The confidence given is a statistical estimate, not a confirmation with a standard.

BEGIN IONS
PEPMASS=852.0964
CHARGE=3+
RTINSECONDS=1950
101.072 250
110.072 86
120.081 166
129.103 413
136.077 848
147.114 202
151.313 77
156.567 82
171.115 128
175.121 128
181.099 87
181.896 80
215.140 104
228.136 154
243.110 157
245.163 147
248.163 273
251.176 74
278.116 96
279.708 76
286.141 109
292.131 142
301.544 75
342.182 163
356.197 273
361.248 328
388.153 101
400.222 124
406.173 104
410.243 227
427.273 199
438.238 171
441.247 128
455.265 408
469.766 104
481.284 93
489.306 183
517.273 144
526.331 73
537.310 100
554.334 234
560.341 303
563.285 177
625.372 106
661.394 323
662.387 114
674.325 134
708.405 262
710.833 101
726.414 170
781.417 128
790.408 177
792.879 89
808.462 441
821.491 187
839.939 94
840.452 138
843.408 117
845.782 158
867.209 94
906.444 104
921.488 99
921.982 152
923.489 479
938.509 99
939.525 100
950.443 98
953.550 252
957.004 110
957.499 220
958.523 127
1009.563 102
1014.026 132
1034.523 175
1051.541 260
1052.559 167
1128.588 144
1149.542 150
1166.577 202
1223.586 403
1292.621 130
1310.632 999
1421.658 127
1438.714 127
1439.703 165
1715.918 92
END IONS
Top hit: LGGQVVATLNYQSGDQDFTAQLTK - probable, 90%
Mods: none; Intensity explained: 64%; Observed mass: 2553.267 Da; Order not shown by the fragments: L1-G2, L9-N10, Y11-Q12, S13-G14
Peak identities:
y1 +K	147.114
y2 +T	248.163
y3 +L	361.248
y4 +Q	489.306
y5 +A	560.341
y6 +T	661.394
y7 +F	808.462
y8 +D	923.489
y9 +Q	1051.541
y10 +D	1166.577
y12 +SG	1310.632
b2 +LG	171.115
b3 +G	228.136
b4 +Q	356.197
b5 +V	455.265
b6 +V	554.334
b7 +A	625.372
b8 +T	726.414
b10 +LN	953.550
y1-H2O	129.103
y9-NH3	1034.523
y9-H2O²⁺	517.273
y10-NH3	1149.542
y12-H2O	1292.621
y13-NH3	1421.658
b5-NH3	438.238
b6-NH3	537.310
b8-H2O	708.405
b9-H2O	821.491
a5	427.273
internal-TL	215.140
internal-GGQ	243.110
internal-NY	278.116
internal-YQ	292.131
internal-GGQV	342.182
internal-QSGD	388.153
internal-ATLN	400.222
internal-NYQ	406.173
imm(Q)	101.072
imm(F)	120.081
imm(Y)	136.077

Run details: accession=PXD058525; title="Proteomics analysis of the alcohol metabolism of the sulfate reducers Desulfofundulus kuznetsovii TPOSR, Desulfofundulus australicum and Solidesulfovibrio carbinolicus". Sample details: material: cells; genotype: wild type; treatment: electron donor: ethanol; dose: 20 mM; medium: sulfate basal medium with cobalt and vitamin B12; time: mid-exponential phase. Peptides were produced with trypsin as the protease. Acquired on Orbitrap Exploris 480 with HCD.